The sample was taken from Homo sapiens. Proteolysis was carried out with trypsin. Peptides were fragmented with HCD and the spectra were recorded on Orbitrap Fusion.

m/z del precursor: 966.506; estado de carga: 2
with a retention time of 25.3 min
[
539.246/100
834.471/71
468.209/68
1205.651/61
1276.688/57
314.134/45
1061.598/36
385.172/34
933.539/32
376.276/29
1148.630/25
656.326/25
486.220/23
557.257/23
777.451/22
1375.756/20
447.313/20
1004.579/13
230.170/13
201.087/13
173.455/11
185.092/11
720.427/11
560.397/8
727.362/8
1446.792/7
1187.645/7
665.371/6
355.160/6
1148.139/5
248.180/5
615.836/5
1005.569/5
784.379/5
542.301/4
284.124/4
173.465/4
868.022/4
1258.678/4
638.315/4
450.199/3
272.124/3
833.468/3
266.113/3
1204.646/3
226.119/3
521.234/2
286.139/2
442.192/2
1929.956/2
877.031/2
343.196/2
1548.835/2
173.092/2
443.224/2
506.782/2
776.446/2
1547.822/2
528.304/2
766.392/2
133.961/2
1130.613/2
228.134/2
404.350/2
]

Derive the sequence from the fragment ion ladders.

The precursor ion (m/z 966.506, charge 2+) has a neutral mass of 1930.997 Da.

y-ion ladder, read starting at the C-terminus, from H2O plus a proton (19.018):
y1 376.276: +357.258 = K(+229.16)
y2 447.313: +71.037 = A
y3 560.397: +113.084 = L/I
y4 720.427: +160.030 = C(+57.02)
y5 777.451: +57.024 = G
y6 834.471: +57.020 = G
y7 933.539: +99.068 = V
y8 1004.579: +71.040 = A
y9 1061.598: +57.019 = G
y10 1148.630: +87.032 = S
y11 1205.651: +57.021 = G
y12 1276.688: +71.037 = A
y13 1375.756: +99.068 = V
y14 1446.792: +71.036 = A
Remaining mass between the last y ion and MH+: 485.21 = residues left unassigned

Reading from the N-terminal end, the b series starts at a proton (1.007):
b2 185.092: +184.085 = a gap, perhaps P + S
b3 314.134: +129.042 = E
b4 385.172: +71.038 = A
b5 486.220: +101.048 = T
b6 557.257: +71.037 = A
b7 656.326: +99.069 = V
b8 727.362: +71.036 = A
b9 784.379: +57.017 = G

The steps fix [gap 184.085]EATAVAGSGAVGGC[Carbamidomethyl]LAK[TMT6plex], where a mass stands for residues that they leave open. L is written for L/I.

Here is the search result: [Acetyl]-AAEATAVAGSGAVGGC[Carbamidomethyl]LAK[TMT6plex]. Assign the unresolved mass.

[Acetyl]-AA accounts for the 184.085 gap (calc. 184.085).
Its calculated mass is 1930.999 Da, and the precursor gives 1930.997.

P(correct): 99%
Fragment assignments: 539.246 b6-H2O | 834.471 y6 | 468.209 b5-H2O | 1205.651 y11 | 1276.688 y12 | 314.134 b3 | 1061.598 y9 | 385.172 b4 | 933.539 y7 | 376.276 y1 | 1148.630 y10 | 656.326 b7 | 486.220 b5 | 557.257 b6 | 777.451 y5 | 1375.756 y13 | 447.313 y2 | 1004.579 y8 | 230.170 tag ion | 201.087 int. AE | 185.092 b2 | 720.427 y4 | 560.397 y3 | 727.362 b8 | 1446.792 y14 | 1187.645 y11-H2O | 784.379 b9 | 1258.678 y12-H2O | 638.315 b7-H2O | 272.124 int. AEA | 286.139 a3 | 343.196 int. ATAV | 173.092 int. AT | 1130.613 y10-H2O | 228.134 int. VAG